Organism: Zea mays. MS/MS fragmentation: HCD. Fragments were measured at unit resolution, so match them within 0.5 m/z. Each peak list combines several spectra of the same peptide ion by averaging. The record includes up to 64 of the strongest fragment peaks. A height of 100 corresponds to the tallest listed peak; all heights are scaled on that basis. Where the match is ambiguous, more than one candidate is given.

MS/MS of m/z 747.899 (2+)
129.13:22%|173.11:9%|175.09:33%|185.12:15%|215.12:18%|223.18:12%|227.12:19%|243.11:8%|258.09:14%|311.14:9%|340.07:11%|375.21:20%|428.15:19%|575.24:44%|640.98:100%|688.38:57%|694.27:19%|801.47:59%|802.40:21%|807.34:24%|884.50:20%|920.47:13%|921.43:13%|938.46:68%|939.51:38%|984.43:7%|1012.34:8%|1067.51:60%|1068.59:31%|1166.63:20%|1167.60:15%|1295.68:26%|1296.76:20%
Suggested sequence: AQEVEHLIAEVTR
Conf.: 99%
Monoisotopic mass: 1493.7838 Da
Backbone bonds with an ion: 9 of 12
Stretches of unproven order: A1-Q2, A9-E10, V11-T12
Fragment ions: [(175.09, "y1"), (258.09, "y2-H2O"), (311.14, "b3-H2O"), (375.21, "y3"), (428.15, "b4"), (575.24, "y5"), (688.38, "y6"), (694.27, "b6"), (801.47, "y7"), (802.40, "y7 isotope"), (807.34, "b7"), (920.47, "b8"), (921.43, "y8-NH3"), (938.46, "y8"), (939.51, "y8 isotope"), (1067.51, "y9"), (1068.59, "y9 isotope"), (1166.63, "y10"), (1167.60, "y10 isotope"), (1295.68, "y11"), (1296.76, "y11 isotope")]